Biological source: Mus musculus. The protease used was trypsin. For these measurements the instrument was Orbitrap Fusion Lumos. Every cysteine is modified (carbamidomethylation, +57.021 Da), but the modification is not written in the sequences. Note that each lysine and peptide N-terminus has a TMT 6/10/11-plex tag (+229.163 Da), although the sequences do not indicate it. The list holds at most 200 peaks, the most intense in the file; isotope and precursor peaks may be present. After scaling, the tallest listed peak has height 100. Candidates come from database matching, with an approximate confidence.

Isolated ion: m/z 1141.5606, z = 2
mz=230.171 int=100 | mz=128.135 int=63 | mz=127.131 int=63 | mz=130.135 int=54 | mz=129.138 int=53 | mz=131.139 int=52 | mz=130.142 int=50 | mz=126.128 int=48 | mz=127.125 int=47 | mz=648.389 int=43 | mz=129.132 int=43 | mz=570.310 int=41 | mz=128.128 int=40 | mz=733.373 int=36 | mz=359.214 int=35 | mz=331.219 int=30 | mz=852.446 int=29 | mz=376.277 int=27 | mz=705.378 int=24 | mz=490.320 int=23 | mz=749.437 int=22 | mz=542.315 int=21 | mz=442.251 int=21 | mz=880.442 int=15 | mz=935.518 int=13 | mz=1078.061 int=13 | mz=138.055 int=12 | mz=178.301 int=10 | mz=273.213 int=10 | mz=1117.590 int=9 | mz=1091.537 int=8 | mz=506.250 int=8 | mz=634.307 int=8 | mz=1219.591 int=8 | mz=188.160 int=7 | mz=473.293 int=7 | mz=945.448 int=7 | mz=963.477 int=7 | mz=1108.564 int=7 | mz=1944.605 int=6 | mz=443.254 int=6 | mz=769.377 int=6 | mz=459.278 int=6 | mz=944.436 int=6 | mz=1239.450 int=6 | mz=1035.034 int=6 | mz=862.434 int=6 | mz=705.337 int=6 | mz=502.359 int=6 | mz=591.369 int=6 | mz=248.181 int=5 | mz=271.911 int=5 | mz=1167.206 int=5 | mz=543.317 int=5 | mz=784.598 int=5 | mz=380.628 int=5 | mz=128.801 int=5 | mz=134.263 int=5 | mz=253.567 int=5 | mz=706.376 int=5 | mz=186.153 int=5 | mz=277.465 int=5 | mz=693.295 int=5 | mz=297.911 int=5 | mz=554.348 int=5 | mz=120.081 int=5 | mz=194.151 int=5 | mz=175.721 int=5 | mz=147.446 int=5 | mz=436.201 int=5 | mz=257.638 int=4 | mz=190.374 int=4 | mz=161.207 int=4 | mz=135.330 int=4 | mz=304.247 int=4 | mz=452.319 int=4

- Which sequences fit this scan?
  EM[Oxidation]QYFM[Oxidation]QQWTGTNK
Reliability: 0.99

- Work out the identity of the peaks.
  [(120.081, "immonium F"), (126.128, "reporter"), (127.125, "reporter"), (127.131, "reporter"), (128.128, "reporter"), (128.135, "reporter"), (129.132, "reporter"), (129.138, "reporter"), (130.135, "reporter"), (130.142, "reporter"), (131.139, "reporter"), (230.171, "whole tag"), (331.219, "a1"), (359.214, "b1"), (376.277, "y1"), (442.251, "b2-CH4SO"), (443.254, "b2-CH4SO iso1"), (473.293, "y2-NH3"), (490.320, "y2"), (506.250, "b2"), (570.310, "b3-CH4SO"), (591.369, "y3"), (634.307, "b3"), (648.389, "y4"), (733.373, "b4-CH4SO"), (749.437, "y5"), (880.442, "b5-CH4SO"), (935.518, "y6"), (944.436, "b5"), (945.448, "b5 iso1")]

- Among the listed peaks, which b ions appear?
  b1, b2, b3 and b5.

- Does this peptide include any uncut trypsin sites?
  There are none.

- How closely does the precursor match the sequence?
  Computed m/z 1141.5529, giving +6.7 ppm error.

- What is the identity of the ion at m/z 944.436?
  The peak at m/z 944.436 is b5: the first 5 residues (EMQYF), charge 1+.